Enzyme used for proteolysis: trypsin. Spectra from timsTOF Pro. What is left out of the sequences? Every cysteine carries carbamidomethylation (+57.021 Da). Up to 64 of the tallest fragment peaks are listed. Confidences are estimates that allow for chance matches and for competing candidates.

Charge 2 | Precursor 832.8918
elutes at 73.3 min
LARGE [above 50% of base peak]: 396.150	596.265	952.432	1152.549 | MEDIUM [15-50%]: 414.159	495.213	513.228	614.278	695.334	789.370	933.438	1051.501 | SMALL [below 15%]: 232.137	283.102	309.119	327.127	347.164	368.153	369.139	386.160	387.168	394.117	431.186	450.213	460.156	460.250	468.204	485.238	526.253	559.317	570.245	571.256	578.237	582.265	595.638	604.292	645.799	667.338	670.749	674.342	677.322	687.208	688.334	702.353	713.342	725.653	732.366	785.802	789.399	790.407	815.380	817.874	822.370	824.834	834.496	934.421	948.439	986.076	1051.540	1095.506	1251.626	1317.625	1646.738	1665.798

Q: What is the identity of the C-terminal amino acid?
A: Arginine [R].

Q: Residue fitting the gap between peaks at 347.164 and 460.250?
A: The gap equals 113.086 and corresponds to leucine or isoleucine (L/I), which has a residue mass of 113.084.

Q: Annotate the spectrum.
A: 232.137 y2; 347.164 y3; 460.250 y4; 559.317 y5; 674.342 y6; 789.370 y7; 952.432 y8; 1051.501 y9; 526.253 y9^2; 1152.549 y10; 513.228 b5; 614.278 b6; 713.342 b7; 934.421 y8-H2O; 468.204 y8-NH3^2; 495.213 b5-H2O; 596.265 b6-H2O; 695.334 b7-H2O

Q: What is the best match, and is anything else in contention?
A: [-17.0265]-QSGEKTVYDDVLDGR
Assignment confidence: almost certain

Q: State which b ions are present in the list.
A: b5, b6 and b7.

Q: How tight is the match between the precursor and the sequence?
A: Since the calculated m/z is 832.8917, the error works out to +0.1 ppm.